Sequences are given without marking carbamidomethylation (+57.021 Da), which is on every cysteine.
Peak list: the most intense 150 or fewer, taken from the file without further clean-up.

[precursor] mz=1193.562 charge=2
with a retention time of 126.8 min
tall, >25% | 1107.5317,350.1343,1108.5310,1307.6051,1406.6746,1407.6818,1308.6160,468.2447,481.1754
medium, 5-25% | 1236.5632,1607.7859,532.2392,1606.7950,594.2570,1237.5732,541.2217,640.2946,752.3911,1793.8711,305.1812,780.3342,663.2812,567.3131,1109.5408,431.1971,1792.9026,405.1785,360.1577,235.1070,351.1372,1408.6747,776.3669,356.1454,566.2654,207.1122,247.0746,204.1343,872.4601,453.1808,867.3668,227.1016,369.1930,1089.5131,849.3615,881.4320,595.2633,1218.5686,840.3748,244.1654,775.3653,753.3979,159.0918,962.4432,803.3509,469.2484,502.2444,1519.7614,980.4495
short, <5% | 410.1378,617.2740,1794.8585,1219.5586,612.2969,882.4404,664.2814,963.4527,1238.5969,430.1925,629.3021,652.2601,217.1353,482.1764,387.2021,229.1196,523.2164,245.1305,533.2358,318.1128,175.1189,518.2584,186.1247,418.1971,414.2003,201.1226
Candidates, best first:
- AYDMIWSIVAEPEEGQVYTGK [very high]
Matched intensity: 81%
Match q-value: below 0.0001
Source protein: Polyribonucleotide nucleotidyltransferase (pnp, Q5LN23)
Protein's organism: Ruegeria pomeroyi
Neutral mass: 2385.109 Da
Interpreted peaks:
imm. W	159.0918
y2-H2O	186.1247
int SI	201.1226
y2	204.1343
a2	207.1122
int MI-CO	217.1353
int EP	227.1016
b2	235.1070
int MI	245.1305
int DM	247.0746
y3	305.1812
b3	350.1343
b3 M+1	351.1372
int EPE	356.1454
int DMI	360.1577
int IWS-H2O	369.1930
int IWS	387.2021
int YDM	410.1378
int EGQV	414.2003
a4	453.1808
y4	468.2447
y4 M+1	469.2484
b4	481.1754
b4 M+1	482.1764
int PEEGQ	541.2217
a5	566.2654
y5	567.3131
b5	594.2570
b5 M+1	595.2633
int PEEGQV	640.2946
y7	752.3911
y7 M+1	753.3979
b6	780.3342
b7-H2O	849.3615
b7	867.3668
y8	881.4320
y8 M+1	882.4404
b8-H2O	962.4432
b8-H2O M+1	963.4527
b8	980.4495
y10-H2O	1089.5131
y10	1107.5317
y10 M+1	1108.5310
y10 M+2	1109.5408
y11-H2O	1218.5686
y11	1236.5632
y11 M+1	1237.5732
y12	1307.6051
y12 M+1	1308.6160
y13	1406.6746
y13 M+1	1407.6818
y13 M+2	1408.6747
y14	1519.7614
y15	1606.7950
y15 M+1	1607.7859

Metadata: Organisms in this study: Alteromonas macleodii and Ruegeria pomeroyi DSS-3. Conditions of this sample: strain: DSS-3; material: cells; medium: acetate. Proteolysis was carried out with trypsin. Run on Orbitrap Fusion.